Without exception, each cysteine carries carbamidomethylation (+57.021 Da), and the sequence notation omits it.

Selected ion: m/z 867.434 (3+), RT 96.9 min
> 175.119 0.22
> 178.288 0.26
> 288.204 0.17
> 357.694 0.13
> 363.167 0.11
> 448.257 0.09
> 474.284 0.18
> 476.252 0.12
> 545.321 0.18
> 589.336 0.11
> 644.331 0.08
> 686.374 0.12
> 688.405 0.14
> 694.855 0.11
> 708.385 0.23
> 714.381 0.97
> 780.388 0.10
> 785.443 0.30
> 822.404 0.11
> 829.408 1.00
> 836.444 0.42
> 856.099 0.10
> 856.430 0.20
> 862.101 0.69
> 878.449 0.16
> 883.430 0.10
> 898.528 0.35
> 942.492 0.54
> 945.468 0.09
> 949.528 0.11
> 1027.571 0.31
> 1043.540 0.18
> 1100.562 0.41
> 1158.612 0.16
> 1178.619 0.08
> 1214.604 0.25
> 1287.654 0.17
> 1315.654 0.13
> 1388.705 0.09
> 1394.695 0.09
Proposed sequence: FTNILVDEFQDTNNIQYAWIR (almost certain)
Formula: C119H174N30O36 | Bond coverage: 11 of 20 | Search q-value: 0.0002 | Source protein: DNA helicase II (uvrD, P03018) | Neutral mass: 2599.280 Da
Assignments:
- y1, 175.119
- y2, 288.204
- b3, 363.167
- a4, 448.257
- y3, 474.284
- b4, 476.252
- y4, 545.321
- b5, 589.336
- b6, 688.405
- y5, 708.385
- y6, 836.444
- y7, 949.528
Probable second peptide in the scan: TDLDKLVIEMETNGTIDPEEAIR, charge 3, m/z 868.11; its peaks: b6 686.374, y6 714.381, b7 785.443, y7 829.408, b8 898.528, y8 942.492, b9 1027.571, y9 1043.540, y10 1100.562, b10 1158.612, y11 1214.604, b11 1287.654, y12 1315.654, b12 1388.705

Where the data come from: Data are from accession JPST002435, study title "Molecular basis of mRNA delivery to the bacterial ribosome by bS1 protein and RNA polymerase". The analysed material came from Escherichia coli. Recorded for this sample: fraction: peptide SEC fraction 8. The proteins had been digested by trypsin. Spectra were acquired by HCD fragmentation; the instrument was Orbitrap Fusion Lumos.